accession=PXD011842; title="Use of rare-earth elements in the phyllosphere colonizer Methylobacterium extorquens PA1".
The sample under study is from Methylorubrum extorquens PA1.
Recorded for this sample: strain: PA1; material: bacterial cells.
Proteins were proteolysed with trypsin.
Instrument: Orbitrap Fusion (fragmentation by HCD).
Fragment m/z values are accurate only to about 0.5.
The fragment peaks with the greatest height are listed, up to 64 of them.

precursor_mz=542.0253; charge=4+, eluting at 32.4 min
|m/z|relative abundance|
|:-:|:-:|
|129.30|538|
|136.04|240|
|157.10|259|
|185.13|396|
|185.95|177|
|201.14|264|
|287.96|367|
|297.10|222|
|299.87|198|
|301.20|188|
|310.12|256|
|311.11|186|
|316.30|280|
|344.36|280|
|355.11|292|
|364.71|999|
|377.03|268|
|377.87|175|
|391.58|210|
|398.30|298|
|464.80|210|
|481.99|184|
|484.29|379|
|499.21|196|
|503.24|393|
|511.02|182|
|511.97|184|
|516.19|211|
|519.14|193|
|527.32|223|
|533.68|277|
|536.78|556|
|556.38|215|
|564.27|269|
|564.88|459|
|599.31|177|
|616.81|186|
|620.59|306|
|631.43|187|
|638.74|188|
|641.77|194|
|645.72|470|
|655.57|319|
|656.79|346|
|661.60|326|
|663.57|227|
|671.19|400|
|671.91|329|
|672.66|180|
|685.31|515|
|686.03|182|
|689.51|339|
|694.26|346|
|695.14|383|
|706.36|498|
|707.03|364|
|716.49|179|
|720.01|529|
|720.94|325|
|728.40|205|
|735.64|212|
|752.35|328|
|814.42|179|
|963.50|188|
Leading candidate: YREVM(ox)GATNPAQAADGTIRK, highly likely, 90%
Mods: oxidation on M5
Molecular formula: C90H149N29O31S
Monoisotopic mass: 2164.0695 Da
Error: +1.2 ppm
Explained intensity: 20%
Bonds covered: 7 of 19
Species: Methylorubrum extorquens
Observed mass: 2164.072 Da
Ions assigned:
b(5) 695.14
y(5)++ 287.96
y(6) 689.51
y(13)++ 671.91
b(6) 752.35
y(3)-H2O 398.30
y(10)+++ 344.36
y(11)++ 564.27
b(6)++ or y(11)+++ 377.03
imm. Y 136.04
y(5)-H2O 556.38
y(10)++ 516.19
y(8)-NH3 814.42